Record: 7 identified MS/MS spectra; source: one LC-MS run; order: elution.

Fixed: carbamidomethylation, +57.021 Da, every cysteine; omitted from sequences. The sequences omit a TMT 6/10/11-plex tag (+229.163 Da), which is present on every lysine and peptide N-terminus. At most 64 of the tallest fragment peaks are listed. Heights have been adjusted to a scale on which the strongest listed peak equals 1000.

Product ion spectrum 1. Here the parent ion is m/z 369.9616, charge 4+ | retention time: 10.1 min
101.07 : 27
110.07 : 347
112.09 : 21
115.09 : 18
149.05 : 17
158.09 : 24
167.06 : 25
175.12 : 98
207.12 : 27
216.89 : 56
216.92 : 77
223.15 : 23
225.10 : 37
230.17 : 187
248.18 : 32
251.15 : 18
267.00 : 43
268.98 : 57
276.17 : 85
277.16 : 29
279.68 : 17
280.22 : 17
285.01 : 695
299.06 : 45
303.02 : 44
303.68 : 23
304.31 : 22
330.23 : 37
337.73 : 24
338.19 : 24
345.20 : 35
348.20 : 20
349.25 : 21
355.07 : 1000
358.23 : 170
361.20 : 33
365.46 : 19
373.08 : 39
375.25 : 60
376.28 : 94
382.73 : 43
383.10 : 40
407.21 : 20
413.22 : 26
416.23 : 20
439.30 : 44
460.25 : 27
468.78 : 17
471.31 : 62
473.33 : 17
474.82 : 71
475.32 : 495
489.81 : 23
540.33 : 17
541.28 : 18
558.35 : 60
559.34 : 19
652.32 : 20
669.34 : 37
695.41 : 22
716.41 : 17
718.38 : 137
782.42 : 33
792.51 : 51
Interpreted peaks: 175.12 (y1 +R), 276.17 (y2 +T), 413.22 (y3 +H), 207.12 (y3 2+), 541.28 (y4 +Q), 669.34 (y5 +Q), 782.42 (y6 +L), 460.25 (y7 2+ +H), 358.23 (b1 +Q), 471.31 (b2 +L), 558.35 (b3 +S), 695.41 (b4 +H), 348.20 (b4 2+), 468.78 (b6 2+ +LQ), 158.09 (y1-NH3), 652.32 (y5-NH3), 540.33 (b3-H2O), 330.23 (a1), 365.46 (precursor-H2O 4+), 101.07 (Imm-Q), 110.07 (Imm-H), 112.09 (Imm-R-NH3), 230.17 (tag ion)
Peptide call: QLSHLQQHTR
Posterior probability: 0.99

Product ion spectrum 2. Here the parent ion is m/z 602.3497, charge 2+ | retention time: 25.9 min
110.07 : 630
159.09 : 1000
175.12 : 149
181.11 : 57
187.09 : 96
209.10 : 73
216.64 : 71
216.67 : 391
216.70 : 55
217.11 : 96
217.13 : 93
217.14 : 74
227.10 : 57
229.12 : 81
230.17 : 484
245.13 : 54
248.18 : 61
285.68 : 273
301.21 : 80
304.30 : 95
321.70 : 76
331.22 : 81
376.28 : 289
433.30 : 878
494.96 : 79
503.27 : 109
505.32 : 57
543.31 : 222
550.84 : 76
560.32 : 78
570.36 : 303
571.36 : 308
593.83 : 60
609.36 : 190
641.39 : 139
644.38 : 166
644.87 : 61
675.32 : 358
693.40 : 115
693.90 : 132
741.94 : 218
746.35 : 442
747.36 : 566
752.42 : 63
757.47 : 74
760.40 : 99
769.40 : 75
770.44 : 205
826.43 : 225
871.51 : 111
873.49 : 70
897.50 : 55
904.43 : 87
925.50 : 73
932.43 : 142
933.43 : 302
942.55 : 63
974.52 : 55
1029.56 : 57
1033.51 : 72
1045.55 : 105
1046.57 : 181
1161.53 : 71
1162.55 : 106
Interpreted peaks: 175.12 (y1 +R), 560.32 (y5), 760.40 (y7 +AE), 873.49 (y8 +L), 331.22 (b1 +T), 644.38 (b4 +LAE), 757.47 (b5 +I), 871.51 (b6 +N), 942.55 (b7 +A), 245.13 (y2-NH3), 593.83 (precursor-NH3 2+), 230.17 (tag ion)
Peptide call: TLAEINASR
Posterior probability: 0.90

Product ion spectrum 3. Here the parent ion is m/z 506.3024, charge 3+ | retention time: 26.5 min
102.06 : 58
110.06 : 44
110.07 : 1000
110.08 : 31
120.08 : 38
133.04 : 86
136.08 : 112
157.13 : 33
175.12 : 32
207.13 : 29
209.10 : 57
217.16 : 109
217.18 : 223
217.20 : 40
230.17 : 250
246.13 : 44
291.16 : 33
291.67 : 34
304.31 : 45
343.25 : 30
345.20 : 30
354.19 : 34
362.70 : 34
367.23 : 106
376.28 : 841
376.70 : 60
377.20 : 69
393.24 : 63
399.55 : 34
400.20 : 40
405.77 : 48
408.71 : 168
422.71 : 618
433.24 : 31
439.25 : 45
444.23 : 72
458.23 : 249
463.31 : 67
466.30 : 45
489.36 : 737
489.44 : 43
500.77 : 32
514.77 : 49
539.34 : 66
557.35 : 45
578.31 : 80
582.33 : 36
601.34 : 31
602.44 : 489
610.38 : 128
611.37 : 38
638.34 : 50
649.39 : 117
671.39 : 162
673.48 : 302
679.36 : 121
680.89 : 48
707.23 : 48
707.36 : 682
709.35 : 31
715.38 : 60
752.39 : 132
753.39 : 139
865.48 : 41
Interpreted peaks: 376.28 (y1 +K), 489.36 (y2 +L), 602.44 (y3 +L), 673.48 (y4 +A), 405.77 (y5 2+ +H), 393.24 (b1 +Y), 578.31 (b3 +QG), 707.36 (b4 +E), 422.71 (b5 2+ +H), 458.23 (b6 2+ +A), 514.77 (b7 2+ +L), 679.36 (a4), 209.10 (int HA), 102.06 (Imm-E), 110.07 (Imm-H), 136.08 (Imm-Y), 230.17 (tag ion)
Peptide call: YQGEHALLK
Posterior probability: 0.99

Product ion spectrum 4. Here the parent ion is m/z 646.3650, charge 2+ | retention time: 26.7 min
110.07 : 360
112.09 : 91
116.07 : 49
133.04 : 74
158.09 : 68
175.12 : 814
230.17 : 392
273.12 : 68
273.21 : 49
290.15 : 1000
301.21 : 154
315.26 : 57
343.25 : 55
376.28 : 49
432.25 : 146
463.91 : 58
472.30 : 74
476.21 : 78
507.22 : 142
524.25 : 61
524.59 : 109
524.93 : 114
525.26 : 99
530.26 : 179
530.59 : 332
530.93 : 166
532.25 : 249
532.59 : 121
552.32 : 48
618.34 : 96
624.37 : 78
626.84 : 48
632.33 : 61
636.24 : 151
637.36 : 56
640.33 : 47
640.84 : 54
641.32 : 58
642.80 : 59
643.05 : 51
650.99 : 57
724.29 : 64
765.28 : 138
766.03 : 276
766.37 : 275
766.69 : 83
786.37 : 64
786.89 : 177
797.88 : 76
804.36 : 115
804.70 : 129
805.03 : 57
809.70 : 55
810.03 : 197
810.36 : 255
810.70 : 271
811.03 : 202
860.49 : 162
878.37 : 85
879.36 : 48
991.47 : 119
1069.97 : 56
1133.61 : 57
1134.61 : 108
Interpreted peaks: 175.12 (y1 +R), 860.49 (y8), 301.21 (b1 +A), 432.25 (b2 +M), 158.09 (y1-NH3), 273.21 (a1), 637.36 (precursor-H2O 2+), 112.09 (Imm-R-NH3), 230.17 (tag ion)
Peptide call: AMPATTTLTR
Posterior probability: 0.90

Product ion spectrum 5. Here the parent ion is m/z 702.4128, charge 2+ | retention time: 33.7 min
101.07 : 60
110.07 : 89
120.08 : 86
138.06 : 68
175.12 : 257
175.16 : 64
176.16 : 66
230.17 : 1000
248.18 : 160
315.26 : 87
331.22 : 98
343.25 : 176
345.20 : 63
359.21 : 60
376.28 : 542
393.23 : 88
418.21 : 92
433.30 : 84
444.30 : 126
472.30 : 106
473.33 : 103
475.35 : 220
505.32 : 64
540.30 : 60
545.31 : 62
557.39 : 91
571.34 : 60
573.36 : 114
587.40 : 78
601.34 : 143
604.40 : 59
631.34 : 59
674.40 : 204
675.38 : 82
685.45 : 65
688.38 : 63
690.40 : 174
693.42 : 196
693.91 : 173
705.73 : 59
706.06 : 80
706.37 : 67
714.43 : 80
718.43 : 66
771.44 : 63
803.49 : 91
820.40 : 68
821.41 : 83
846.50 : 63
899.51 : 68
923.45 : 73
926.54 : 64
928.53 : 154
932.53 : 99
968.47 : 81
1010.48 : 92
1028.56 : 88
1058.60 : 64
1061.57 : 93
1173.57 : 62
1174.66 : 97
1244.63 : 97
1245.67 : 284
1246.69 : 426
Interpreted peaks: 376.28 (y1 +K), 505.32 (y2 +E), 690.40 (y4 +GQ), 803.49 (y5 +L), 932.53 (y6 +E), 1061.57 (y7 +E), 343.25 (b1 +L), 472.30 (b2 +E), 601.34 (b3 +E), 714.43 (b4 +L), 771.44 (b5 +G), 899.51 (b6 +Q), 1028.56 (b7 +E), 393.23 (y5-H2O 2+), 315.26 (a1), 444.30 (a2), 693.91 (precursor-NH3 2+), 101.07 (Imm-Q), 230.17 (tag ion)
Peptide call: LEELGQEK
Posterior probability: 0.99

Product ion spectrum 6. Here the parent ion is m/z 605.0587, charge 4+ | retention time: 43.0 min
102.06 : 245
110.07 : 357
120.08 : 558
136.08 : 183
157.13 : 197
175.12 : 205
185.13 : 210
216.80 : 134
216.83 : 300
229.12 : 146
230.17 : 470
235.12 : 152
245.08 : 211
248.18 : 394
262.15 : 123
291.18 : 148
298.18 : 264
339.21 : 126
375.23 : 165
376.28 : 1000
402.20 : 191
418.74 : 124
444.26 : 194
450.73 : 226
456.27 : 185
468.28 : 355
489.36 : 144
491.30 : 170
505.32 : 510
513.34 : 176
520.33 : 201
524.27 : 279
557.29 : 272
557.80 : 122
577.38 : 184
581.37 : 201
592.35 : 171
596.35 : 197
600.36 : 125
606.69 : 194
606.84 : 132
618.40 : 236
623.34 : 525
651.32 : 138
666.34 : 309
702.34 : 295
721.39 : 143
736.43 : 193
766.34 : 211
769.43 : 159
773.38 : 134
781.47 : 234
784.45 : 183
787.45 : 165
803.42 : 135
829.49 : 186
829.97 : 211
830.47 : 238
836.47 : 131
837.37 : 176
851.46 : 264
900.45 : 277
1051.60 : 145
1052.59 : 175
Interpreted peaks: 175.12 (y1 +R), 666.34 (y5), 402.20 (y6 2+ +H), 900.45 (y7 +P), 450.73 (y7 2+), 468.28 (b2 +TH), 581.37 (b3 +L), 291.18 (b3 2+), 110.07 (Imm-H), 120.08 (Imm-F), 230.17 (tag ion)
Peptide call: THLLTCATGAFDPHCAFIR
Posterior probability: 0.90

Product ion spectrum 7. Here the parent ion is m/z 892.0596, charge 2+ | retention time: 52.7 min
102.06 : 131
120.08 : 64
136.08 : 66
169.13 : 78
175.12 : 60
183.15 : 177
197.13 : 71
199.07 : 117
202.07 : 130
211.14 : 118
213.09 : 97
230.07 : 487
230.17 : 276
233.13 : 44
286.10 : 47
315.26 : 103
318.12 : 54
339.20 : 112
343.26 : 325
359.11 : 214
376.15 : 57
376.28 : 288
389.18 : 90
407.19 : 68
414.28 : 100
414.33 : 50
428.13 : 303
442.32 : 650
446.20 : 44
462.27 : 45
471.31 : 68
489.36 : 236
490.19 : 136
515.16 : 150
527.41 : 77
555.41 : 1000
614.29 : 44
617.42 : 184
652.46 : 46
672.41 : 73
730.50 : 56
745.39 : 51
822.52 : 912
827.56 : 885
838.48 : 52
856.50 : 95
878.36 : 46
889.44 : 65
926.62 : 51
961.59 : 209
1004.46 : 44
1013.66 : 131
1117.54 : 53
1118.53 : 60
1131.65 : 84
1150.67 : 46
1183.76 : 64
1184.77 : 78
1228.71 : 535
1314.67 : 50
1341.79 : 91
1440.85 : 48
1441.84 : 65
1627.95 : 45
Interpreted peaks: 175.12 (y1 +R), 822.52 (y7), 1131.65 (y10 +PPD), 1228.71 (y11 +P), 1341.79 (y12 +L), 1440.85 (y13 +V), 343.26 (b1 +L), 442.32 (b2 +V), 555.41 (b3 +L), 652.46 (b4 +P), 961.59 (b7 +PPD), 315.26 (a1), 414.33 (a2), 527.41 (a3), 183.15 (int LP-CO), 211.14 (int LP), 213.09 (int PD), 407.19 (int PPPD), 230.17 (tag ion), 1441.84 (y13 isotope)
Peptide call: LVLPPPDPLNLPLR
Posterior probability: 0.90

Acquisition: Sample origin: Rattus norvegicus. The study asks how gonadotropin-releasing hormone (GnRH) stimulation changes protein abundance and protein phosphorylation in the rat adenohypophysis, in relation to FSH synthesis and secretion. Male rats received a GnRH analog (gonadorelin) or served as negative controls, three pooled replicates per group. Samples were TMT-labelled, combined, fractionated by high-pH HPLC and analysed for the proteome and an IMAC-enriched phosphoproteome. Sample details: material: adenohypophysis; multiplexed conditions: negative control and GnRH (gonadorelin) treated. The digesting enzyme was trypsin. Instrument: Q Exactive HF (fragmentation by HCD).